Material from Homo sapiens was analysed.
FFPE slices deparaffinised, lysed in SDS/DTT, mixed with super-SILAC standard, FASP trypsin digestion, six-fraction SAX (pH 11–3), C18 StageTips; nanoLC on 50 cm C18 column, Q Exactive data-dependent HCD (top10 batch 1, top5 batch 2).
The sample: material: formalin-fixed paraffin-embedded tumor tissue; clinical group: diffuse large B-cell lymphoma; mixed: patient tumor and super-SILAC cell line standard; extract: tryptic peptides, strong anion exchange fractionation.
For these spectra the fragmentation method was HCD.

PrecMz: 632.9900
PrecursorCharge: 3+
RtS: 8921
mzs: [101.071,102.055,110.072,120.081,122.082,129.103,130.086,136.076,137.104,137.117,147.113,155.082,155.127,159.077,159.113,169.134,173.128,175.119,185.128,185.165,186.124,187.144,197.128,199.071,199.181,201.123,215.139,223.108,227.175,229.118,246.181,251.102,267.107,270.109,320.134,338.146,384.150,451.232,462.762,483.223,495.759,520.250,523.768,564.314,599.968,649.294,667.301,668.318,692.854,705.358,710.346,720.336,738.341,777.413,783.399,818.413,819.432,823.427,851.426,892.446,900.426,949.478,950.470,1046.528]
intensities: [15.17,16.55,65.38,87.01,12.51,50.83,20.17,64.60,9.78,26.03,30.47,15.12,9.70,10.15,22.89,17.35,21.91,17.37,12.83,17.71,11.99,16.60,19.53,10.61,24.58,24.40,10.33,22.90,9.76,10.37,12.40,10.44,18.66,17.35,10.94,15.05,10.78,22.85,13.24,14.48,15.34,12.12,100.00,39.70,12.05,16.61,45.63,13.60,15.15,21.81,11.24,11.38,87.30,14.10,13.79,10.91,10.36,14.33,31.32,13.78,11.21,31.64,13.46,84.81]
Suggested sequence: HEALSEALPGDNVGFNVK (secure)
Precursor error: +5.5 ppm; Backbone bonds with an ion: 11 of 17; Order taken from the database: H1-E2, S5-E6, D11-V13, G14-N16
What each peak is: 102.055 imm(E), 110.072 imm(H), 120.081 imm(F), 129.103 y1-H2O, 130.086 y1-NH3, 147.113 y1, 155.082 int PG, 173.128 int LS-CO, 185.128 int AL, 201.123 int LS, 246.181 y2, 267.107 b2, 270.109 int PGD, 320.134 b3-H2O, 338.146 b3, 384.150 int PGDN, 451.232 b4, 483.223 int PGDNV, 520.250 b5-H2O, 523.768 y10^2, 564.314 y5, 649.294 b6-H2O, 667.301 b6, 710.346 a7, 720.336 b7-H2O, 738.341 b7, 823.427 a8, 851.426 b8, 892.446 y8, 949.478 y9, 1046.528 y10